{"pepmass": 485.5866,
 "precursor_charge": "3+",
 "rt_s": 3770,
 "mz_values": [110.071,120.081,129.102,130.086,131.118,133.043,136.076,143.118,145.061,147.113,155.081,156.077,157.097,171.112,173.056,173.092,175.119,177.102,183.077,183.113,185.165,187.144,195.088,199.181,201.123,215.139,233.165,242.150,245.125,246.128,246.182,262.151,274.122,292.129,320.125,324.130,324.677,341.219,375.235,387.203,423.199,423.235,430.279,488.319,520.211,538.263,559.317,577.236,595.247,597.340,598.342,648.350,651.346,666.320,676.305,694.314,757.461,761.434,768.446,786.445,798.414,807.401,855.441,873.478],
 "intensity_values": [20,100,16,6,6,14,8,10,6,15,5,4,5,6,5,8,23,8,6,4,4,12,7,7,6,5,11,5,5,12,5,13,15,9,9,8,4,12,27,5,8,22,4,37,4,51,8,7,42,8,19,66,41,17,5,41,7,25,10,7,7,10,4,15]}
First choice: HGEVDGVLC[Carbamidomethyl]LISR (prob. 0.99)
PTMs: carbamidomethylation on C9
Chemical formula: C61H103N19O20S
Theoretical neutral mass: 1453.7347 Da
Matched intensity: 42%
Bond coverage: 10 of 12
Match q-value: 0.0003
Precursor neutral mass: 1453.738 Da
Assignments: y1 +R (175.119); y2 +S (262.151); y3 +I (375.235); y4 +L (488.319); y5 +C[Carbamidomethyl] (648.350); y5++ (324.677); y6 +L (761.434); b2 +HG (195.088); b3 +E (324.130); b4 +V (423.199); b6 +DG (595.247); b7 +V (694.314); b8 +L (807.401); y2-NH3 (245.125); b5-H2O (520.211); b6-H2O (577.236); b7-H2O (676.305); a7 (666.320); LC[Carbamidomethyl]L internal (387.203); Imm-H (110.071); Imm-C(cam) (133.043)

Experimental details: Proteolysis: trypsin. Tandem mass spectra were obtained on Orbitrap Exploris 480 by means of HCD fragmentation.